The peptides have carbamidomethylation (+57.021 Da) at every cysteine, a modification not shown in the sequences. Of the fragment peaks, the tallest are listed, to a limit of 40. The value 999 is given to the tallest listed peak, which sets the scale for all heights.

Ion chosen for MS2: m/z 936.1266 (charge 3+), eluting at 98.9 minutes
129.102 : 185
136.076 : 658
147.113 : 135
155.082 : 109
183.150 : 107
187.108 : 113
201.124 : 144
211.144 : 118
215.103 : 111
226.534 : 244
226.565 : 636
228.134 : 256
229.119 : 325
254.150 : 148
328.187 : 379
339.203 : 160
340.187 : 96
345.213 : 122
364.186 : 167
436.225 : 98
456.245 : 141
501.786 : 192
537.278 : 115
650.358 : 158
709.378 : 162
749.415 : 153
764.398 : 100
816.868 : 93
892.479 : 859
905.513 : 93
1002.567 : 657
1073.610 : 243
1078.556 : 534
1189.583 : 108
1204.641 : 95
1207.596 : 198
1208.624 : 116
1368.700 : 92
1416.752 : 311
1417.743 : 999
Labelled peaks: 147.113 -> y1 +K, 436.225 -> y4 +SAM, 537.278 -> y5 +T, 650.358 -> y6 +L, 749.415 -> y7 +V, 905.513 -> y9 +GV, 1002.567 -> y10 +P, 501.786 -> y10^2, 1073.610 -> y11 +A, 1204.641 -> y12 +M, 201.124 -> b2 +SL, 364.186 -> b3 +Y, 129.102 -> y1-H2O, 254.150 -> int. PGV, 136.076 -> immonium Y
Assignment: SLYYAIGVDVDQDYMAPGVVLTSAMK, probable
Mods: none
Calculated monoisotopic mass: 2805.3605 Da
Precursor mass error: -0.9 ppm
Intensity explained: 33%
Cleavages seen: 11 of 25
From protein: Nucleoside-binding protein (SAMN02745226_00224, A0A1M7RVM2)
Protein positions: 253-278
Taxon: Fervidobacterium gondwanense
Observed mass: 2805.358 Da
Probable second peptide in the scan: IDVQPLQWPTFLDATK, 2+, precursor 936.50. Ions: 229.119 -> b2, 328.187 -> b3, 456.245 -> b4, 892.479 -> y8, 1078.556 -> y9, 1416.752 -> y12

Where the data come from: The sample analysed here came from Fervidobacterium gondwanense DSM 13020. Digestion enzyme: trypsin. The instrument used was Orbitrap Exploris 480.